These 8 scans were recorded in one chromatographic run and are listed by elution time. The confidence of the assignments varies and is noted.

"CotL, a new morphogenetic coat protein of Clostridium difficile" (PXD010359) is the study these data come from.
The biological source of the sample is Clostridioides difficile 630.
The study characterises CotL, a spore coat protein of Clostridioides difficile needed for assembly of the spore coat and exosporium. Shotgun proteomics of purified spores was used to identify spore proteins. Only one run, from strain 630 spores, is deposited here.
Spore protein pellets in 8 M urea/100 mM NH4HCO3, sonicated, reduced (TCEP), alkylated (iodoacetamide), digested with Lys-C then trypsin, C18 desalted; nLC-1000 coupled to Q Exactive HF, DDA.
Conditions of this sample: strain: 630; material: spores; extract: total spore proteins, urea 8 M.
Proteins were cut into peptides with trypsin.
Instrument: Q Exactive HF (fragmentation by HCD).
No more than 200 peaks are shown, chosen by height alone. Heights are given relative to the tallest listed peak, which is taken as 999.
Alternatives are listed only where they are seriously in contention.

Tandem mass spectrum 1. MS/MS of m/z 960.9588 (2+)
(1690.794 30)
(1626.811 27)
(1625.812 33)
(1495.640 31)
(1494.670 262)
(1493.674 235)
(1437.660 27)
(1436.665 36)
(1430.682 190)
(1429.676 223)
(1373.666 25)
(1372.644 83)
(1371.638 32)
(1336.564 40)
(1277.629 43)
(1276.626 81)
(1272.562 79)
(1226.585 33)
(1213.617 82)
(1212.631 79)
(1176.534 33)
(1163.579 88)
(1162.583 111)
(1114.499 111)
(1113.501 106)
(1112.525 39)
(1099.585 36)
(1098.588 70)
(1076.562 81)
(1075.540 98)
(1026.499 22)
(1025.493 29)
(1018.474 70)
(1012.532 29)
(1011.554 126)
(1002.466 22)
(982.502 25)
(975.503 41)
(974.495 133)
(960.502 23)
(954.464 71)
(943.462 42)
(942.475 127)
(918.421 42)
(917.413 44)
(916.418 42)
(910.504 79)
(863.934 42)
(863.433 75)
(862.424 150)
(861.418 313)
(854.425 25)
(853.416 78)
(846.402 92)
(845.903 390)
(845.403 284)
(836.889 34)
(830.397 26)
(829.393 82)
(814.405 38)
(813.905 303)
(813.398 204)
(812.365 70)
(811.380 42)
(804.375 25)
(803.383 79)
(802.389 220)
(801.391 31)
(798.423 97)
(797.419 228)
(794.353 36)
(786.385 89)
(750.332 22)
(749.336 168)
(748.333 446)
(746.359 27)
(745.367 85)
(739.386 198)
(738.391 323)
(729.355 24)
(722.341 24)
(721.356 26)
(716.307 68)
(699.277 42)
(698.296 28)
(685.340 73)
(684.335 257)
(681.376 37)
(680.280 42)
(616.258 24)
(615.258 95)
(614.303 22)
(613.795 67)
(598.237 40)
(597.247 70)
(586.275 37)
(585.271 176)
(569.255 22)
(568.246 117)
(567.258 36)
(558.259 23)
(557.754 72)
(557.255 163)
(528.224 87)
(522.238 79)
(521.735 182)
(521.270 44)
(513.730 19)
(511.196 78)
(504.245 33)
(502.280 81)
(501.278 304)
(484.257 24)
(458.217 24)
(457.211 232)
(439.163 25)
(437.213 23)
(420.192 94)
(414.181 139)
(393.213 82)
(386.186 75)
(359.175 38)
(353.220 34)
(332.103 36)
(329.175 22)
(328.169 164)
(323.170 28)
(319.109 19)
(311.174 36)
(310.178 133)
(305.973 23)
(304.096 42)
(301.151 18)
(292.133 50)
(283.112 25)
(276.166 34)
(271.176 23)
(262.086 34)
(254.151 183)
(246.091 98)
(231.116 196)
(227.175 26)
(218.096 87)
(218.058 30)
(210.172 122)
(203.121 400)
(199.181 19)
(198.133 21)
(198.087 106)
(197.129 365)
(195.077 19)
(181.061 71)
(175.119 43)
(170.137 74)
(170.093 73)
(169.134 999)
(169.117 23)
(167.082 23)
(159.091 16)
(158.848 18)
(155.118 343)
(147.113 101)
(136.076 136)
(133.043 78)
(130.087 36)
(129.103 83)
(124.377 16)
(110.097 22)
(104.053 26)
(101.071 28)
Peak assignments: 101.071 imm. Q, 104.053 imm. M, 129.103 y1-H2O, 130.087 y1-NH3, 133.043 imm. C(cam), 136.076 imm. Y, 147.113 y1, 203.121 a2, 231.116 b2, 254.151 int PVG, 310.178 y2, 328.169 b3, 329.175 b3+i, 332.103 int GC[Carbamidomethyl]N, 393.213 y3-CH4SO, 414.181 int PVGC[Carbamidomethyl], 439.163 int YQM[Oxidation], 457.211 y3, 458.217 y3+i, 484.257 b5, 521.270 y4-CH4SO, 528.224 int PVGC[Carbamidomethyl]N, 567.258 y4-H2O, 568.246 y4-NH3, 585.271 y4, 586.275 y4+i, 615.258 int PVGC[Carbamidomethyl]NS, 616.258 int PVGC[Carbamidomethyl]NS+i, 684.335 y5-CH4SO, 685.340 y5-CH4SO+i, 748.333 y5, 749.336 y5+i, 797.419 y6-CH4SO, 798.423 y6-CH4SO+i, 836.889 y14-NH3²⁺, 845.403 y14²⁺, 845.903 y14²⁺+i, 846.402 y14²⁺+2i, 861.418 y6, 862.424 y6+i, 863.433 y6+2i, 910.504 y7-CH4SO, 974.495 y7, 975.503 y7+i, 1011.554 y8-CH4SO, 1075.540 y8, 1098.588 y9-CH4SO, 1099.585 y9-CH4SO+i, 1162.583 y9, 1163.579 y9+i, 1212.631 y10-CH4SO, 1276.626 y10, 1277.629 y10+i, 1429.676 y12-CH4SO, 1430.682 y12-CH4SO+i, 1436.665 y11, 1437.660 y11+i, 1493.674 y12, 1494.670 y12+i
Best hit: VMPVGC[Carbamidomethyl]NSTIIYQM[Oxidation]YK picked at isotope +1
Assignment confidence: 99%
Not ruled out: n/a
Calculated monoisotopic mass: 1918.8991 Da; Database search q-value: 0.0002; From protein: inorganic diphosphatase (ppaC, Q18D73); Residues whose order the peaks leave open: V1-M2

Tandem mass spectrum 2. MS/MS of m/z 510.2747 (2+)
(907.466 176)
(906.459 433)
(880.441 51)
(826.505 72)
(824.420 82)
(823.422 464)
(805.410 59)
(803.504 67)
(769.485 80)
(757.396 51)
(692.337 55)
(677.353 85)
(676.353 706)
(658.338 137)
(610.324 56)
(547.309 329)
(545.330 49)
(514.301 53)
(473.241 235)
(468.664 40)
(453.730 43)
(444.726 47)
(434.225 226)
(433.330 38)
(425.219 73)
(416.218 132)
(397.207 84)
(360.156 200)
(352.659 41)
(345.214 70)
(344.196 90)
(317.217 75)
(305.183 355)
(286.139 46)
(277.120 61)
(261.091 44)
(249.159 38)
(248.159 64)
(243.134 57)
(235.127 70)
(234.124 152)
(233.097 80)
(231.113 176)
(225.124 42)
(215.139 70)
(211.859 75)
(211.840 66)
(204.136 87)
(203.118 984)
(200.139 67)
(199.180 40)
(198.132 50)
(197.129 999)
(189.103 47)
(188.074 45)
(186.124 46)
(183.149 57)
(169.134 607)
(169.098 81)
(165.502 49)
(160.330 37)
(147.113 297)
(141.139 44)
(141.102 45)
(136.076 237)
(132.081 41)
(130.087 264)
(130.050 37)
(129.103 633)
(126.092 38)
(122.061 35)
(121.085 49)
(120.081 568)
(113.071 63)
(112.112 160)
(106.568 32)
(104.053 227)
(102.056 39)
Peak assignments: 102.056 imm. E, 112.112 a1, 120.081 imm. F, 121.085 imm. F+i, 129.103 y1-H2O, 130.087 y1-NH3, 147.113 y1, 169.134 a2, 197.129 b2, 198.132 b2+i, 215.139 int EI-CO, 225.124 int EI-H2O, 243.134 int EI, 248.159 y2, 277.120 int FE, 305.183 y3, 344.196 b3, 416.218 y4-H2O, 434.225 y4, 473.241 b4, 547.309 y5, 658.338 y6-H2O, 676.353 y6, 677.353 y6+i, 805.410 y7-H2O, 823.422 y7, 824.420 y7+i, 880.441 y8
Best hit: [Delta:H(2)C(2)]-LGFEIEGTK
Assignment confidence: 80%
Not ruled out: n/a

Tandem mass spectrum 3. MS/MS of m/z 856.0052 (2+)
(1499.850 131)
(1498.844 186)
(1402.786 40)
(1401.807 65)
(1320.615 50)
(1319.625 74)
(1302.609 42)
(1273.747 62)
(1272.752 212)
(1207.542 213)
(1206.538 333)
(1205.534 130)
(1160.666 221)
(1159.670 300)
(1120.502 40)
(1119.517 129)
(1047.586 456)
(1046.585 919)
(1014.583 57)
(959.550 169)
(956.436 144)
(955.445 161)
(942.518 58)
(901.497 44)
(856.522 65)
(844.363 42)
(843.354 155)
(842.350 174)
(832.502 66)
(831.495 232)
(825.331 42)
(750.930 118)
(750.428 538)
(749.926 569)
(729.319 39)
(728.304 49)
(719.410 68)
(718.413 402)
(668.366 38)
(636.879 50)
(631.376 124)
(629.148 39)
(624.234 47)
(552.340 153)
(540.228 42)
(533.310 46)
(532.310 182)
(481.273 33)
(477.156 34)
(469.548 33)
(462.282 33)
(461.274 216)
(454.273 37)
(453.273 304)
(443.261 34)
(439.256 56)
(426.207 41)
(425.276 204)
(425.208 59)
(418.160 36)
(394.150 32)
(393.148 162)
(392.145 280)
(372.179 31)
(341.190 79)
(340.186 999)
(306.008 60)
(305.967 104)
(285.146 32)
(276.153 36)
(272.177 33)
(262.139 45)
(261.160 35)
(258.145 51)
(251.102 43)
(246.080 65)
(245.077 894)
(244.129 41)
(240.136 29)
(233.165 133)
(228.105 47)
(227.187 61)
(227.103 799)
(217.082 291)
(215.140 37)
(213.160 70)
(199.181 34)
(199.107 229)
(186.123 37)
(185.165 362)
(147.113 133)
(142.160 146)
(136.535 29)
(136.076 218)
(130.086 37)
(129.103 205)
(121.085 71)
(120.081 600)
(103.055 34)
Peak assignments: 129.103 y1-H2O, 130.086 y1-NH3, 147.113 y1, 185.165 a2, 213.160 b2, 258.145 y2-H2O, 276.153 y2, 340.186 int LPE, 341.190 int LPE+i, 439.256 b4, 443.261 y3-H2O, 453.273 int LPEL, 454.273 int LPEL+i, 461.274 y3, 462.282 y3+i, 532.310 y4, 533.310 y4+i, 552.340 b5, 631.376 y5, 636.879 y11²⁺, 668.366 int PELISQ, 718.413 y6, 719.410 y6+i, 749.926 y13²⁺, 750.428 y13²⁺+i, 750.930 y13²⁺+2i, 831.495 y7, 832.502 y7+i, 942.518 y8-NH3, 959.550 y8, 1046.585 y9, 1047.586 y9+i, 1159.670 y10, 1160.666 y10+i, 1272.752 y11, 1273.747 y11+i, 1401.807 y12, 1498.844 y13, 1499.850 y13+i
Best hit: VLPELISQLSVAK[Carbamidomethyl]EK
Assignment confidence: 90%
Not ruled out: n/a
Calculated monoisotopic mass: 1709.9927 Da; Precursor mass error: +1.8 ppm; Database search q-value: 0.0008; From protein: Electron transfer flavoprotein subunit alpha (etfA3, Q18AQ5); Residues whose order the peaks leave open: V1-L2

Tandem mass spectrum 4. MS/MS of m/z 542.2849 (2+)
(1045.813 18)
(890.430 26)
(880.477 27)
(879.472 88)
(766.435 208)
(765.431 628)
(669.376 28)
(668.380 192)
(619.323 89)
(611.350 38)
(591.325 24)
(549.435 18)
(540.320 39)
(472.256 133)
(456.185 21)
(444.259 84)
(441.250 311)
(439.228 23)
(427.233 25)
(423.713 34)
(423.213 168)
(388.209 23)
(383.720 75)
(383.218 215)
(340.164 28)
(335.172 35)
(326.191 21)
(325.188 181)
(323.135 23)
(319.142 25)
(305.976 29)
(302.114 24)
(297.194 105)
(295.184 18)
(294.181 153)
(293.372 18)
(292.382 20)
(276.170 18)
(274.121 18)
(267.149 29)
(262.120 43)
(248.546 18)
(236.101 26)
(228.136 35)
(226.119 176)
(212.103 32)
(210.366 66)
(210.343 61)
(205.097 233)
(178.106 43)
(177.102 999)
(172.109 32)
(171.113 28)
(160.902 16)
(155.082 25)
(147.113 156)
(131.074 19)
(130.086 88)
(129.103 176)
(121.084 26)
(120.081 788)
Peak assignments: 120.081 imm. F, 121.084 imm. F+i, 129.103 y1-H2O, 130.086 y1-NH3, 147.113 y1, 155.082 int PG, 171.113 int AV, 177.102 a2, 178.106 a2+i, 205.097 b2, 212.103 int NP, 226.119 int PGA, 228.136 int GAV, 262.120 int FN, 276.170 y2-H2O, 294.181 y2, 295.184 y2+i, 302.114 b3-NH3, 319.142 b3, 325.188 int PGAV, 326.191 int PGAV+i, 340.164 int NPGA, 383.218 y7²⁺, 383.720 y7²⁺+i, 441.250 y3, 456.185 b5-NH3, 472.256 int PGAVF, 540.320 y4, 611.350 y5, 619.323 int PGAVFF, 668.380 y6, 765.431 y7, 766.435 y7+i, 879.472 y8, 880.477 y8+i
Best hit: GFNPGAVFFK
Assignment confidence: 99%
Not ruled out: n/a
Calculated monoisotopic mass: 1082.5549 Da; Precursor mass error: +0.3 ppm; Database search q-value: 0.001; Residues whose order the peaks leave open: G1-F2

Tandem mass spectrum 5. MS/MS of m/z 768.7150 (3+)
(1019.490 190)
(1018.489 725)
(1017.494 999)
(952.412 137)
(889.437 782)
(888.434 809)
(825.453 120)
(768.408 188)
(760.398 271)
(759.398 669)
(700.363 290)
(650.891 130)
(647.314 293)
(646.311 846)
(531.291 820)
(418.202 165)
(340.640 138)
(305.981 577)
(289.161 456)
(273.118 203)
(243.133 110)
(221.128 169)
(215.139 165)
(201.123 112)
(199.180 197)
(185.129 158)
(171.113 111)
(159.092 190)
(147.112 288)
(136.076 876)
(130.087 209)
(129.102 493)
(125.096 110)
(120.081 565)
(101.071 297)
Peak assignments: 101.071 imm. Q, 120.081 imm. F, 171.113 int IG, 215.139 int IE-CO, 243.133 int IE, 273.118 int SQG, 289.161 y2, 418.202 y3, 531.291 y4, 646.311 y5, 647.314 y5+i, 759.398 y6, 760.398 y6+i, 888.434 b9, 889.437 b9+i, 1017.494 y8, 1018.489 y8+i, 1019.490 y8+2i
Best hit: VSQGPFSGQIGNIEEIDLENR picked at isotope +2
Assignment confidence: 80%
Not ruled out: n/a

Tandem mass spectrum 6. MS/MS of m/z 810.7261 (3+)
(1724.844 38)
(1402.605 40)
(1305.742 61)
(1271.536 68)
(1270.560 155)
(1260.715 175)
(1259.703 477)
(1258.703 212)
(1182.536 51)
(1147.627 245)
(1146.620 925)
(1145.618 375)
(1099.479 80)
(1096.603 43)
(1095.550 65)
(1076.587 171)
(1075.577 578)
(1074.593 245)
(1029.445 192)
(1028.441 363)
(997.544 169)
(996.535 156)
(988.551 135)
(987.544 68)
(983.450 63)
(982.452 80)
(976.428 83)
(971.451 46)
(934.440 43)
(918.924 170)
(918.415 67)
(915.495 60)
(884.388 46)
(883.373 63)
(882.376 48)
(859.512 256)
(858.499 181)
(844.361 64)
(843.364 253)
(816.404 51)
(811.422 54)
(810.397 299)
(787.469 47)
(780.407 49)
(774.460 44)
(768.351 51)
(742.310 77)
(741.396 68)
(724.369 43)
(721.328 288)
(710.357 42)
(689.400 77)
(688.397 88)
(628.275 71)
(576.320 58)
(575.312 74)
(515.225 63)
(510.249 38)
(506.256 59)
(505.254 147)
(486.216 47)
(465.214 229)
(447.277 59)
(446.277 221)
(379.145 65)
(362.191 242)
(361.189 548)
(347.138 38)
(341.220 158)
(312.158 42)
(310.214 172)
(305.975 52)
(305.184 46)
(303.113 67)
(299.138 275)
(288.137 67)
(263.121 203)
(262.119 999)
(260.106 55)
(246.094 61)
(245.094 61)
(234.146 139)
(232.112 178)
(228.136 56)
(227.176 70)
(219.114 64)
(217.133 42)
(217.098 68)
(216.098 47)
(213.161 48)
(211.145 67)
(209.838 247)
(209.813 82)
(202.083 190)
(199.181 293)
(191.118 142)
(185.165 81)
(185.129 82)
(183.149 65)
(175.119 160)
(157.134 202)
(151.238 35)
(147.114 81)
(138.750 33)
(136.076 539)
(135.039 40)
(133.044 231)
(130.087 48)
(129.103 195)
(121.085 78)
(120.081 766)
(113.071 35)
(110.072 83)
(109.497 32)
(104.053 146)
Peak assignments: 104.053 imm. M, 129.103 y1-H2O, 130.087 y1-NH3, 133.044 imm. C(cam), 136.076 imm. Y, 147.114 y1, 199.181 a2, 227.176 b2, 234.146 y2, 305.184 y3, 341.220 b3, 465.214 y4, 486.216 y8²⁺, 628.275 y5, 741.396 b7-H2O, 742.310 y6, 810.397 precursor³⁺, 843.364 y7, 844.361 y7+i, 915.495 b9, 1028.441 y9, 1029.445 y9+i, 1099.479 y10, 1270.560 y12
Best hit: IINMTSVVGIMGNAGQTNYC[Carbamidomethyl]ASK picked at isotope +1
Assignment confidence: 98%
Not ruled out: n/a
Calculated monoisotopic mass: 2428.1549 Da; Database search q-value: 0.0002; From protein: 3-oxoacyl-[acyl-carrier-protein] reductase (fabG, Q18B45); Residues whose order the peaks leave open: M4-G9, I10-M11, G12-N13

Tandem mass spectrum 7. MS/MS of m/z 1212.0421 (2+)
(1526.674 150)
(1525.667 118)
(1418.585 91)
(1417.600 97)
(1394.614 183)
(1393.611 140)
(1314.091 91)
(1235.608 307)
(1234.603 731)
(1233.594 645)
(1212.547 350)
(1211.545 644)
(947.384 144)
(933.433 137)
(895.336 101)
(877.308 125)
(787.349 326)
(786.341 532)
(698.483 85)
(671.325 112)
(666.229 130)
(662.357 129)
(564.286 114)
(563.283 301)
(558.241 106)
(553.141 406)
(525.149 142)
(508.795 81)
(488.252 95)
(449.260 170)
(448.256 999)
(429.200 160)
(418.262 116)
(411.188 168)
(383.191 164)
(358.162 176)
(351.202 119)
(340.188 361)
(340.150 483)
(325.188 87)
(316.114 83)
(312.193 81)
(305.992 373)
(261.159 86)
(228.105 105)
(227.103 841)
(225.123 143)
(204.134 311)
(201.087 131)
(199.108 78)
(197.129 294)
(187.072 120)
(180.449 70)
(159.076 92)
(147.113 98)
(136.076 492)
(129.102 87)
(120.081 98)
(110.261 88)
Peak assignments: 120.081 imm. F, 129.102 y1-H2O, 147.113 y1, 204.134 y2, 225.123 b2-H2O, 316.114 int DAE, 340.150 b3-H2O, 340.188 int PEI, 351.202 y3, 358.162 b3, 411.188 b4-H2O, 429.200 b4, 448.256 y4, 449.260 y4+i, 558.241 b5, 563.283 y5, 564.286 y5+i, 662.357 y6, 1233.594 y12, 1234.603 y12+i, 1235.608 y12+2i, 1393.611 y13, 1394.614 y13+i
Best hit: ELDAEPEIMC[Carbamidomethyl]PGGSC[Carbamidomethyl]IVDPFGK picked at isotope +2
Assignment confidence: 99%
Not ruled out: n/a
Calculated monoisotopic mass: 2420.0698 Da; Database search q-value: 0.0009; From protein: Nitrilase (Carbon-nitrogen hydrolase) (CD630_28420, Q183S8); Residues whose order the peaks leave open: E1-D3, P6-M9, P11-I16

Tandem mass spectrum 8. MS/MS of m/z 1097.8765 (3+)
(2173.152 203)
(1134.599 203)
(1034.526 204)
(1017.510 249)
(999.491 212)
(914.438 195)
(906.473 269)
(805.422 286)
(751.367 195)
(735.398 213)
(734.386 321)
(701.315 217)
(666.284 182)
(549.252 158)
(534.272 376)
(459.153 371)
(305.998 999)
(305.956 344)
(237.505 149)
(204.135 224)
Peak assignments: 204.135 y2, 534.272 y5, 734.386 y7, 805.422 y8, 906.473 y9, 1017.510 y10-NH3, 1034.526 y10
Best hit: ITEGNGTLQDLDDLENLAETIQTASLC[Carbamidomethyl]GLGK picked at isotope +2
Assignment confidence: 50%
Not ruled out: ITEGN[Deamidated]GTLQDLDDLENLAETIQTASLC[Carbamidomethyl]GLGK picked at isotope +1 (prob. 5%)
Either deamidation, or the instrument picked a heavier isotope.